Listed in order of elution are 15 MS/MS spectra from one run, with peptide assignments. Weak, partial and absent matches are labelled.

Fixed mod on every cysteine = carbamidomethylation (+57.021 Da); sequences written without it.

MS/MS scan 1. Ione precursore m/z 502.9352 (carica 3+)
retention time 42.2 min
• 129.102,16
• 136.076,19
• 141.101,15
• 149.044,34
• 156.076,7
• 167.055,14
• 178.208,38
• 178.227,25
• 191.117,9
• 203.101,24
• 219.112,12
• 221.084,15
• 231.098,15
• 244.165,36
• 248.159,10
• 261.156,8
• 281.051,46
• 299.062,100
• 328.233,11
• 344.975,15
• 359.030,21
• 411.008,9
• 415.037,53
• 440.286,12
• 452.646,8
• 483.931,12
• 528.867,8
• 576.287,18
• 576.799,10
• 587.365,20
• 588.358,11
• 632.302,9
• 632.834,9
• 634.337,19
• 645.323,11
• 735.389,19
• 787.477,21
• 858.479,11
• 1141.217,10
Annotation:
y2 +PK: 244.17
y4 +PV: 440.29
y11²⁺: 576.29
y12²⁺ +I: 632.83
b5: 645.32
y1-H2O: 129.10
a2: 328.23
Ranking:
#1 K[GG]ISSDLDGHPVPK, highly likely, 90%
Chemical formula: C65H107N19O22 | Calculated monoisotopic mass: 1505.7838 Da | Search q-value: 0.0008 | From protein: Transketolase (TKT, P29401)

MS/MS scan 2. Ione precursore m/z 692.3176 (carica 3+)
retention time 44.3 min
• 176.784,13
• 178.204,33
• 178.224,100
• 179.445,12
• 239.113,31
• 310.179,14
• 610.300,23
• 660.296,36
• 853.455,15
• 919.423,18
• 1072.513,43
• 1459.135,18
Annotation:
y4: 610.30
y7 +GYK[GG]: 1072.51
b2 +TH: 239.11
Ranking:
#1 THSQGGYGSQGYK[GG]YNWK, about even, 60%

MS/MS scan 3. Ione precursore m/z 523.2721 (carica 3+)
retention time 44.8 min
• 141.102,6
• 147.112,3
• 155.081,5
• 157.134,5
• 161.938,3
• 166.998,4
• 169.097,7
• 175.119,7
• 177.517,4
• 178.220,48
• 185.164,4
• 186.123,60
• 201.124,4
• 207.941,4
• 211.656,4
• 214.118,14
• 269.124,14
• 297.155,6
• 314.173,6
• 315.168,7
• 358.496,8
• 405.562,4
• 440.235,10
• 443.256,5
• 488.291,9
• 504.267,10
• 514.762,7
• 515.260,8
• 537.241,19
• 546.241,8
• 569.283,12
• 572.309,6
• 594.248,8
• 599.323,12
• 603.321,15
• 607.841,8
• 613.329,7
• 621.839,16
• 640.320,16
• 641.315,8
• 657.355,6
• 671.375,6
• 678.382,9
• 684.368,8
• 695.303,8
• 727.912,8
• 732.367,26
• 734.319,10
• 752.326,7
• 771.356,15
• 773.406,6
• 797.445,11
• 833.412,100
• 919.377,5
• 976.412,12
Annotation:
y1 +R: 175.12
y3 +HQ: 440.24
y4 +E: 569.28
y5 +A: 640.32
y6 +M: 771.36
b4: 613.33
b5 +A: 684.37
b6 +L: 797.45
Ranking:
#1 K[GG]QLEALMAEHQR, highly likely, 90%
Chemical formula: C65H110N22O21S | Calculated monoisotopic mass: 1566.7937 Da | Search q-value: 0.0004 | From protein: Pericentriolar material 1 protein (PCM1, Q15154)

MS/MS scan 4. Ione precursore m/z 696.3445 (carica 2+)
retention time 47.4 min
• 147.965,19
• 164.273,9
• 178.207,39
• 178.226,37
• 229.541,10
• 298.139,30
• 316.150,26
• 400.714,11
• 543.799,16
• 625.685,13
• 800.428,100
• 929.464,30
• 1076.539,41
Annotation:
y7: 800.43
y7²⁺: 400.71
y8 +E: 929.46
y9 +F: 1076.54
b3 +DSI: 316.15
b3-H2O: 298.14
Ranking:
#1 DSIFEPAK[GG]GGEK, more likely than not, 80%
#2 DSIFEPAKGGEK[GG], less likely, 10%
From protein: Double-stranded RNA-specific adenosine deaminase (ADAR, P55265)

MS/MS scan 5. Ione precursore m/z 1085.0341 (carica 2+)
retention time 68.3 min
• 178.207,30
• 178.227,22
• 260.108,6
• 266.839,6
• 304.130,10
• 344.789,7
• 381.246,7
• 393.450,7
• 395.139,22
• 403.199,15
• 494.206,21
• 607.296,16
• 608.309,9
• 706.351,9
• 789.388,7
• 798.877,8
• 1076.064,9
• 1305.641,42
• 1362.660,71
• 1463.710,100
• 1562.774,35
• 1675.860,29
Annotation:
y11: 1305.64
y12 +G: 1362.66
y13 +T: 1463.71
y15 +LV: 1675.86
b3 +AYC: 395.14
b4 +V: 494.21
b5 +L: 607.30
b6 +V: 706.35
b7-H2O: 789.39
int CV: 260.11
Ranking:
#1 AYCVLVTGPNMGGK[GG]STLMR, highly likely, 90%
Chemical formula: C91H153N27O28S3 | Calculated monoisotopic mass: 2168.0541 Da | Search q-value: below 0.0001 | From protein: DNA mismatch repair protein Msh6 (MSH6, P52701)

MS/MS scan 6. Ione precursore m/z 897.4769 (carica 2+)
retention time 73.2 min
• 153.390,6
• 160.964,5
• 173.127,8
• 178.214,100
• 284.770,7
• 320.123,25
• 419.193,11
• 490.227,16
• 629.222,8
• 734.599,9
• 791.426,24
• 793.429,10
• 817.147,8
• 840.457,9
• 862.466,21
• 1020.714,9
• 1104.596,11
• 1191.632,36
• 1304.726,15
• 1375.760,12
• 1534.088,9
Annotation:
y7: 791.43
y8 +A: 862.47
y9 +K[GG]: 1104.60
y10 +S: 1191.63
y11 +L: 1304.73
y12 +A: 1375.76
b3 +DGF: 320.12
b4 +V: 419.19
b5 +A: 490.23
Ranking:
#1 DGFVALSK[GG]APDGYIVK, highly likely, 90%
Chemical formula: C82H128N20O25 | Calculated monoisotopic mass: 1792.9359 Da | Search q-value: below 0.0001 | From protein: ATP-dependent RNA helicase DDX1 (DDX1, Q92499)

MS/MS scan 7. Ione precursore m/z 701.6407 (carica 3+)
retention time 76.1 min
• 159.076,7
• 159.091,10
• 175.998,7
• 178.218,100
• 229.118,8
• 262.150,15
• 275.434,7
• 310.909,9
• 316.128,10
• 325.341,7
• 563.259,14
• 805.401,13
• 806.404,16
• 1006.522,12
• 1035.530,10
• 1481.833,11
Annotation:
y2 +SR: 262.15
y4 +WD: 563.26
y5 +K[GG]: 805.40
b2 +WE: 316.13
W immonium: 159.09
Ranking:
#1 WEYCNSLDMVK[GG]WDSR, highly likely, 90%
Chemical formula: C91H131N25O29S2 | Calculated monoisotopic mass: 2101.8986 Da | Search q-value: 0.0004 | From protein: TBC1 domain family member 2B (TBC1D2B, Q9UPU7)

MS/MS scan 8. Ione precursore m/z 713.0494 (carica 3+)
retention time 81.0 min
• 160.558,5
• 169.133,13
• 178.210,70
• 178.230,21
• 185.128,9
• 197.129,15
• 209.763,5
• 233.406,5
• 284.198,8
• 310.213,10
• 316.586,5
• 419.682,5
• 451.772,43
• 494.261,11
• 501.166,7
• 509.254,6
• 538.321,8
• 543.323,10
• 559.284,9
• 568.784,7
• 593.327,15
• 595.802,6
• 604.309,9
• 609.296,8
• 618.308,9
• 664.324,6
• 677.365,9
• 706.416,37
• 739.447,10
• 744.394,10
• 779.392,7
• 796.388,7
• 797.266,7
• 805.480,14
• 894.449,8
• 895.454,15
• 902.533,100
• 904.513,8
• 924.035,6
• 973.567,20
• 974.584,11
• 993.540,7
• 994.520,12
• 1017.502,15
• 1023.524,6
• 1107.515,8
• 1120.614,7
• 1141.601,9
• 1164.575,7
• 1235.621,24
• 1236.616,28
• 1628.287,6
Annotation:
y4: 494.26
y5 +V: 593.33
y6 +I: 706.42
y7 +V: 805.48
y8 +P: 902.53
y8²⁺: 451.77
y9 +A: 973.57
b5: 559.28
b8 +TK[GG]D: 1017.50
b8²⁺: 509.25
b9 +F: 1164.58
b10 +A: 1235.62
b10²⁺: 618.31
b10-H2O²⁺: 609.30
int PV-CO: 169.13
int PV: 197.13
int PVI: 310.21
int PVIVE: 538.32
b10 M+1: 1236.62
Ranking:
#1 KGPEFTK[GG]DFAPVIVEAFK, highly likely, 85%
Chemical formula: C101H153N23O28 | Calculated monoisotopic mass: 2136.1255 Da | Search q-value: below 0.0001 | From protein: Regulation of nuclear pre-mRNA domain-containing protein 1A (RPRD1A, Q96P16)

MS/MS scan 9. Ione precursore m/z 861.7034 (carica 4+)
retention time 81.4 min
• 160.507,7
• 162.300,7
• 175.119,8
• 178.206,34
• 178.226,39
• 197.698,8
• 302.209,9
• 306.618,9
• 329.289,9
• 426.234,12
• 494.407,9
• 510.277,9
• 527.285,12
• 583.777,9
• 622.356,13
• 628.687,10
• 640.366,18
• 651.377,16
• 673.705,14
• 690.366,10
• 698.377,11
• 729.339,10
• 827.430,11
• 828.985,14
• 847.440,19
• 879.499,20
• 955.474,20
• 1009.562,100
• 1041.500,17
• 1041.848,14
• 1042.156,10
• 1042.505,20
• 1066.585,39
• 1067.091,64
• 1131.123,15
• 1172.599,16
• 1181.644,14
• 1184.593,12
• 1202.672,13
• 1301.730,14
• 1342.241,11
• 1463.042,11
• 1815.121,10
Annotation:
y1 +R: 175.12
y7: 847.44
y9 +LK[GG]: 1202.67
y10 +V: 1301.73
y10²⁺: 651.38
y13²⁺ +ELL: 828.99
y14²⁺ +T: 879.50
y16²⁺ +PY: 1009.56
y17²⁺ +N: 1066.59
b4: 426.23
b5 +T: 527.29
b6 +I: 640.37
b9 +GEE: 955.47
b11 +QT: 1184.59
b6-H2O: 622.36
y17²⁺ M+1: 1067.09
Ranking:
#1 SPLQTIGEEQTQNPYTELLVLK[GG]AHHDIVR, highly likely, 90%
Chemical formula: C151H243N43O49 | Calculated monoisotopic mass: 3442.7845 Da | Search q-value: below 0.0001 | From protein: WD repeat-containing protein 41 (WDR41, Q9HAD4)

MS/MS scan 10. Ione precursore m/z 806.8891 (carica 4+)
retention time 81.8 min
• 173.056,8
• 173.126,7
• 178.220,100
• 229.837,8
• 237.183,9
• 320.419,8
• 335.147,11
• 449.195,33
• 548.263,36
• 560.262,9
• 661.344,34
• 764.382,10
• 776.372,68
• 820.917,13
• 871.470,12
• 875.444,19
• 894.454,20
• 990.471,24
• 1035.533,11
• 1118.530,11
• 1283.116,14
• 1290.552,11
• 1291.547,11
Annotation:
y2 +CR: 335.15
y3 +N: 449.20
y4 +V: 548.26
y5 +L: 661.34
y6 +D: 776.37
y7 +V: 875.44
y8 +D: 990.47
y9 +Q: 1118.53
b6: 871.47
b14²⁺: 894.45
int GD: 173.06
Ranking:
#1 LK[GG]SELWKPEAFSQEFGDQDVDLVNCR, more likely than not, 80%
#2 LKSELWK[GG]PEAFSQEFGDQDVDLVNCR, less likely, 10%
From protein: Lysine-specific demethylase 3B (KDM3B, Q7LBC6)

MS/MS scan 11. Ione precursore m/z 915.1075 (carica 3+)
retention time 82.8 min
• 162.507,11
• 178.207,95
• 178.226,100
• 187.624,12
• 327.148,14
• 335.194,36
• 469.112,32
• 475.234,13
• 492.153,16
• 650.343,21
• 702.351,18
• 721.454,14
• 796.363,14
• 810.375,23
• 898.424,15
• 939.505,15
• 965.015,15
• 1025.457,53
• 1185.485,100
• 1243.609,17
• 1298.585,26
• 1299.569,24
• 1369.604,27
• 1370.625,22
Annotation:
y3 +STK: 335.19
y6 +SDI: 650.34
y7 +C: 810.38
y9 +SQ: 1025.46
y10 +C: 1185.49
y11 +I: 1298.59
y12 +A: 1369.60
b5: 702.35
y16-H2O²⁺: 898.42
b10-H2O: 1243.61
Ranking:
#1 TTK[GG]QEPMLFALAICSQCSDISTK, highly likely, 90%
Chemical formula: C115H191N31O40S3 | Calculated monoisotopic mass: 2742.3027 Da | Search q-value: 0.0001 | From protein: RNA-binding protein RO60 (RO60, P10155)

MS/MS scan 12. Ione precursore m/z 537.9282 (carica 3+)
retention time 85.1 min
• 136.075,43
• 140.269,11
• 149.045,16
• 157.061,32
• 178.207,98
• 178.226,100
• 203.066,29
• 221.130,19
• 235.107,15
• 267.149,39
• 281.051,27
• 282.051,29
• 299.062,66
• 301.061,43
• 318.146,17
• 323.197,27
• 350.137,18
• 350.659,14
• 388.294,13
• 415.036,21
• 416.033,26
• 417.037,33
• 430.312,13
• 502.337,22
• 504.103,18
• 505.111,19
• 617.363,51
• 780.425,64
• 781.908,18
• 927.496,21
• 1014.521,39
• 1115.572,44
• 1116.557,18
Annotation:
y3 +K[GG]LK: 502.34
y4 +D: 617.36
y5 +Y: 780.43
y6 +F: 927.50
y7 +S: 1014.52
y8 +T: 1115.57
b2 +SD: 203.07
b3 +F: 350.14
Y immonium: 136.08
Ranking:
#1 SDFFTSFYDK[GG]LK, highly likely, 90%
#2 SDFFTSFYDKLK[GG], less likely, 10%
Chemical formula: C76H106N16O23 | Calculated monoisotopic mass: 1610.7617 Da | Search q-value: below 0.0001 | From protein: Poly(A) polymerase alpha (PAPOLA, P51003)

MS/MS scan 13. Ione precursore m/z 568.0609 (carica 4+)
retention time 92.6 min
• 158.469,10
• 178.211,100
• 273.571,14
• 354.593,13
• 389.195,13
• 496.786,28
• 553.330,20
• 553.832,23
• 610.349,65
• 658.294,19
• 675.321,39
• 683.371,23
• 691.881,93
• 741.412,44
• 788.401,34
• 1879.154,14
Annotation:
y8²⁺: 496.79
y9²⁺ +L: 553.33
y10²⁺ +N: 610.35
y11²⁺ +Y: 691.88
y12²⁺ +V: 741.41
b5: 675.32
b6 +I: 788.40
y11-NH3²⁺: 683.37
b5-NH3: 658.29
y9²⁺ M+1: 553.83
Ranking:
#1 QNRFEIVYNLLSLRFNSR, highly likely, 90%
Chemical formula: C102H161N31O28 | Calculated monoisotopic mass: 2268.2127 Da | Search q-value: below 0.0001 | From protein: NADH dehydrogenase [ubiquinone] iron-sulfur protein 3, mitochondrial (NDUFS3, O75489)

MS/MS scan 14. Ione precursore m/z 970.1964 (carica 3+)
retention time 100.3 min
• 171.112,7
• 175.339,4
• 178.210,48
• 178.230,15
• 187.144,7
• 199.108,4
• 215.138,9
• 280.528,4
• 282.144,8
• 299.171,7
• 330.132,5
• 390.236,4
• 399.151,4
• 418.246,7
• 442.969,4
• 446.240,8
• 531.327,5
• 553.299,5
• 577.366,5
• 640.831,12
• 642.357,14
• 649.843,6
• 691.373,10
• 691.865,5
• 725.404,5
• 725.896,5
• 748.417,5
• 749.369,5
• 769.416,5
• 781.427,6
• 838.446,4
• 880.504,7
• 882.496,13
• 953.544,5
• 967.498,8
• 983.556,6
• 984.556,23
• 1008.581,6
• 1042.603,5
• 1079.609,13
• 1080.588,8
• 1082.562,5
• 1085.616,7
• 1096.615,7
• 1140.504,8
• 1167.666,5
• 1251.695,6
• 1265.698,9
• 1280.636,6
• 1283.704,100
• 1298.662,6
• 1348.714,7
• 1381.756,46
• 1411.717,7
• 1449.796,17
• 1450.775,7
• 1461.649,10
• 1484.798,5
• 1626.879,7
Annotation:
y5: 577.37
y8 +PFY: 984.56
y9 +T: 1085.62
y11 +PT: 1283.70
y11²⁺: 642.36
b2 +LT: 215.14
b8: 983.56
b9 +L: 1096.62
b10 +A: 1167.67
b24²⁺: 1381.76
y11-H2O: 1265.70
b9-NH3: 1079.61
a2: 187.14
int LG: 171.11
int TP: 199.11
int AEE: 330.13
int PTSK[GG]QL: 769.42
int PFYFIL: 781.43
Ranking:
#1 LTPTSK[GG]QLLAEESLPTTPFYFILGK, highly likely, 90%
Chemical formula: C136H214N30O40 | Calculated monoisotopic mass: 2907.5634 Da | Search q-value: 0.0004 | From protein: WD repeat-containing protein 75 (WDR75, Q8IWA0)

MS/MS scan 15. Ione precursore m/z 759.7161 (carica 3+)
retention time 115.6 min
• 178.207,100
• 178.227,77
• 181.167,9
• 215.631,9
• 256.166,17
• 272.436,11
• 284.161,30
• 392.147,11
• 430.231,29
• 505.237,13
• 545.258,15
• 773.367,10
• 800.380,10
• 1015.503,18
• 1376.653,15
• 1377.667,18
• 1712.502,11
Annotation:
y4: 430.23
y5 +D: 545.26
y7 +DI: 773.37
y8 +K[GG]: 1015.50
y11 +FDV: 1376.65
b3 +[Acetyl]-AGI: 284.16
a3: 256.17
int FED: 392.15
y11 M+1: 1377.67
Ranking:
#1 [Acetyl]-AGILFEDIFDVK[GG]DIDPEGK, highly likely, 90%
Chemical formula: C103H157N23O35 | Calculated monoisotopic mass: 2276.1212 Da | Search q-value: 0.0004 | From protein: DNA-directed RNA polymerases I, II, and III subunit RPABC3 (POLR2H, P52434)

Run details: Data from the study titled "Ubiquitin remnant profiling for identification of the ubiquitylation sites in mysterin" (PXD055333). Taxon: Homo sapiens. Conditions of this sample: strain: HEK293T; material: cells; genotype: mysterin RING finger mutant (H4014N) overexpression; extract: K-ε-GG ubiquitin remnant peptide enrichment. The digestion used trypsin. The fragmentation method was HCD, and the measurements were made on Orbitrap Fusion Lumos.